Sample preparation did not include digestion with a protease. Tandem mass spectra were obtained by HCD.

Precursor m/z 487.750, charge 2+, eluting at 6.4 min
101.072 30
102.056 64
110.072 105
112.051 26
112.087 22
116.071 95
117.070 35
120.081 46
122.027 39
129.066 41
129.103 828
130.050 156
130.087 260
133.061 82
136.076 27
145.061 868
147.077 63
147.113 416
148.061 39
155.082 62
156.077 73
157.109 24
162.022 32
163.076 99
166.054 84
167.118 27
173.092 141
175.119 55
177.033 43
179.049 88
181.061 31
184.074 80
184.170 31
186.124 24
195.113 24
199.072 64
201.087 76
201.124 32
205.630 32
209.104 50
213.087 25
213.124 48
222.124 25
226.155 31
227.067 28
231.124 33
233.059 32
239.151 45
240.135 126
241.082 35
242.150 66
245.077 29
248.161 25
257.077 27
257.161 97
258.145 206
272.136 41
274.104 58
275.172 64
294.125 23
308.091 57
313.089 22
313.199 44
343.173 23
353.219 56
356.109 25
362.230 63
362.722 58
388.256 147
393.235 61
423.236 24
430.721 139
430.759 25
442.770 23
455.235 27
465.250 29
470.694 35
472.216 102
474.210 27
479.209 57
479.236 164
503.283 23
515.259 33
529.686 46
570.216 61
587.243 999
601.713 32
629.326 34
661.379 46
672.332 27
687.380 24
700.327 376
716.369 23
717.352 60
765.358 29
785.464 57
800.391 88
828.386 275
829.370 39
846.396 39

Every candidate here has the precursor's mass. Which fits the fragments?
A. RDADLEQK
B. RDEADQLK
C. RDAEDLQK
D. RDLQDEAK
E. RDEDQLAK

Choice C, RDAEDLQK.

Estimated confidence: high
Assigned peaks: 587.243 is b5; 129.103 is y1-H2O; 147.113 is y1; 700.327 is b6; 828.386 is b7; 130.087 is y1-NH3; 258.145 is y2-NH3; 479.236 is parent-NH3^2; 388.256 is y3; 472.216 is b4; 257.161 is y2-H2O; 800.391 is a7; 275.172 is y2; 102.056 is imm(E); 570.216 is b5-NH3; 272.136 is b2; 101.072 is imm(Q); 672.332 is a6; 343.173 is b3; 294.125 is b5^2; 503.283 is y4; 112.087 is imm(R-NH3)